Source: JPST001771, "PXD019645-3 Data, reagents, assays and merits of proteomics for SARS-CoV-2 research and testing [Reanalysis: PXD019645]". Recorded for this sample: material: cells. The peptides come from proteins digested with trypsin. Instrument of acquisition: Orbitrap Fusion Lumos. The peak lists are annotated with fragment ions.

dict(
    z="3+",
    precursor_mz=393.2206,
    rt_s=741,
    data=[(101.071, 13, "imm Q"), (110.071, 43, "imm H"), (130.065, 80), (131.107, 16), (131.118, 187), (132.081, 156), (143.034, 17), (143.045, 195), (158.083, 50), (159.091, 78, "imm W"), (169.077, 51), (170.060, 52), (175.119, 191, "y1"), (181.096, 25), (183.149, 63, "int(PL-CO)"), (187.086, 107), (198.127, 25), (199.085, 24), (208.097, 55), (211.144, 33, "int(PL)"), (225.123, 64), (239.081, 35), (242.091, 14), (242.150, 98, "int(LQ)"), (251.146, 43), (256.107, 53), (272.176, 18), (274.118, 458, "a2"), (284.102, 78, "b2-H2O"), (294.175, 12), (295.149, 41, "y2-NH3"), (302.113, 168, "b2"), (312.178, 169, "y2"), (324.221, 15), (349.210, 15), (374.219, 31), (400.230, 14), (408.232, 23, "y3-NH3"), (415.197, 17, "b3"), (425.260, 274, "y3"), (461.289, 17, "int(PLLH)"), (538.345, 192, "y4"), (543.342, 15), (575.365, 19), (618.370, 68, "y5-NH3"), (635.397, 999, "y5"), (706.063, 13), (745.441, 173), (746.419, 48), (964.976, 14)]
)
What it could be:
  DWLQPLLHR (almost certain)
PTMs: none
Formula: C55H84N16O13
Calculated mass: 1176.6404 Da
Error: -0.3 ppm
Cleavages seen: 7 of 8
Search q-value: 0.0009
Stretches of unproven order: D1-W2